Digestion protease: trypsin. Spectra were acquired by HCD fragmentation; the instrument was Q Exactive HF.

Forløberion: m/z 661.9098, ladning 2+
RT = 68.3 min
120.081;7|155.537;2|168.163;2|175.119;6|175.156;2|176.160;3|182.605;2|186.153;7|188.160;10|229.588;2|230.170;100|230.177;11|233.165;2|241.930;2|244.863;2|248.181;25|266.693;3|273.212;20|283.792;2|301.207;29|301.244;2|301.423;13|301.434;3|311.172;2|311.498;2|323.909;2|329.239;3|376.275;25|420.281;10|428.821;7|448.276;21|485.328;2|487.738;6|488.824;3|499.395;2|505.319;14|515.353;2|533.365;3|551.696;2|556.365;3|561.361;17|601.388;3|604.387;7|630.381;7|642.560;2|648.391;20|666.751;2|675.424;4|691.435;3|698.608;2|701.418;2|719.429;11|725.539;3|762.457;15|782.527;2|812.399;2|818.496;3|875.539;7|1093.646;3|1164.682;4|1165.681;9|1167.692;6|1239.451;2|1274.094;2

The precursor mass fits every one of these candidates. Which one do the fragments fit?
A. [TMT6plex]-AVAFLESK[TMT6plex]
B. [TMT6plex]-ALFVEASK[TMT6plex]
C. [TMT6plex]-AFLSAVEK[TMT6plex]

The peptide is [TMT6plex]-AFLSAVEK[TMT6plex] (C). How many b and y ions match? 2 for A, 4 for B and 12 for C.

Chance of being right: 99%
Marked peaks: 230.170 = whole tag, 301.207 = b1+, 376.275 = y1+, 448.276 = b2+, 273.212 = a1+, 648.391 = b4+, 561.361 = b3+, 762.457 = y5+, 505.319 = y2+, 719.429 = b5+, 420.281 = a2+, 120.081 = imm F, 875.539 = y6+, 604.387 = y3+, 630.381 = b4-H2O+, 675.424 = y4+, 818.496 = b6+, 533.365 = a3+, 691.435 = a5+, 701.418 = b5-H2O+